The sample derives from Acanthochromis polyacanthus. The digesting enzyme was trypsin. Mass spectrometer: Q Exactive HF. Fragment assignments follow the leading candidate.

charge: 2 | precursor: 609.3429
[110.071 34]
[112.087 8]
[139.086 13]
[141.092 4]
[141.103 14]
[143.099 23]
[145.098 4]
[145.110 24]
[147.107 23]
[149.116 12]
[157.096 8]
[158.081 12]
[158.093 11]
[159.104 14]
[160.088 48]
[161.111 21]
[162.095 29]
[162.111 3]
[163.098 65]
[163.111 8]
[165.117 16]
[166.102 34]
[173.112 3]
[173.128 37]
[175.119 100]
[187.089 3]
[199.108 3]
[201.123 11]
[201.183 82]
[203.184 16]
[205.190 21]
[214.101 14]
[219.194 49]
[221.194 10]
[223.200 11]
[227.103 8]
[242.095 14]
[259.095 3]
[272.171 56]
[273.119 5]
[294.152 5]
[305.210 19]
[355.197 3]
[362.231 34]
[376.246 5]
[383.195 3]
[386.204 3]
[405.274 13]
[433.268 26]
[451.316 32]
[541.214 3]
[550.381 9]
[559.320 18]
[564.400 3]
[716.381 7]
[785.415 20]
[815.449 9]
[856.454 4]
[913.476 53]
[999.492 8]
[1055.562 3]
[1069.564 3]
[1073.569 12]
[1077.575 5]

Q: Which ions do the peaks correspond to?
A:
175.12 → y1 +R
559.32 → y5
785.42 → y7 +PE
856.45 → y8 +A
362.23 → b1 +[+304.2054]-G
433.27 → b2 +A
716.38 → b5 +PEG
815.45 → b6 +V
158.09 → y1-NH3
273.12 → y2-NH3
386.20 → y3-NH3
405.27 → a2
112.09 → imm R-NH3
305.21 → intact tag

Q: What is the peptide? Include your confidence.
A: [+304.2054]-GAPEGVIDR
Certainty: near certain
Alternatives: none close

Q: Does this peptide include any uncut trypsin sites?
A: There are none.

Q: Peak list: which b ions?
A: b1, b2, b5 and b6.

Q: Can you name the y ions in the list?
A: y1, y5, y7 and y8.